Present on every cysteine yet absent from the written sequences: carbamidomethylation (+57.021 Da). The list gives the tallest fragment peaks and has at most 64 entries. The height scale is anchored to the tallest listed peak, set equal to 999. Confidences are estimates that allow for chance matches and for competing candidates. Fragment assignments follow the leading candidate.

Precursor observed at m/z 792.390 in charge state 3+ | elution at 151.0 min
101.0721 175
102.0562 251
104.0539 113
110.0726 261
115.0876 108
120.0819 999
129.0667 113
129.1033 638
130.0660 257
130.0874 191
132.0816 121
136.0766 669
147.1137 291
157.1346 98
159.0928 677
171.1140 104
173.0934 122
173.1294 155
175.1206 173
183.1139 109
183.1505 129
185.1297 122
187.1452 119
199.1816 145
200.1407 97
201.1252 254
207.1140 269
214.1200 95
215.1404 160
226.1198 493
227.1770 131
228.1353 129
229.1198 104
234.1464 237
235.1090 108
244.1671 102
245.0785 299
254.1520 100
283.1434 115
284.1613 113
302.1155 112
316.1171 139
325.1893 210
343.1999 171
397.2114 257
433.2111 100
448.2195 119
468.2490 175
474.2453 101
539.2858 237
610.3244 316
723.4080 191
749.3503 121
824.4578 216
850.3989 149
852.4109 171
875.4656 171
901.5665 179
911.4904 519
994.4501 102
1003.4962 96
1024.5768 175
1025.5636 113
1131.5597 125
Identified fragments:
m/z 120.0819: immonium F
m/z 159.0928: immonium W
m/z 136.0766: immonium Y
m/z 129.1033: y1-H2O
m/z 911.4904: y9
m/z 610.3244: y6
m/z 245.0785: int DE
m/z 147.1137: y1
m/z 207.1140: int AY-CO
m/z 397.2114: y3
m/z 201.1252: int LS
m/z 102.0562: immonium E
m/z 539.2858: y5
m/z 234.1464: y2
m/z 824.4578: y8
m/z 130.0874: y1-NH3
m/z 723.4080: y7
m/z 1024.5768: y10
m/z 468.2490: y4
m/z 215.1404: int TI
m/z 173.1294: int LS-CO
m/z 850.3989: b8
m/z 316.1171: int DEA
m/z 173.0934: int TA
m/z 185.1297: int AL
m/z 749.3503: b7
m/z 448.2195: b4
m/z 187.1452: int TI-CO
m/z 283.1434: b3-H2O
m/z 302.1155: int WD
m/z 183.1139: int LS-H2O
m/z 235.1090: int AY
m/z 157.1346: int AL-CO
m/z 214.1200: int AAA
What it could be:
1) GDKFETATWDEALSTIAAAYSK | near certain, 99%
Chemical formula: C106H159N25O37 | Calculated mass: 2374.1329 Da | Matched intensity: 66% | Protein match: NADH-ubiquinone oxidoreductase 78 kDa subunit, mitochondrial (CAALFM_CR10140WA, A0A1D8PU51) | Protein positions: 306-327 | Organism: Candida albicans | Cleavage: one end was not made by the enzyme

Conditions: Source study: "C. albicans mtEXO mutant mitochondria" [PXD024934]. Derived from Candida albicans. Proteins were digested with trypsin. The measurements used LTQ Orbitrap Elite as the mass spectrometer and HCD for fragmentation.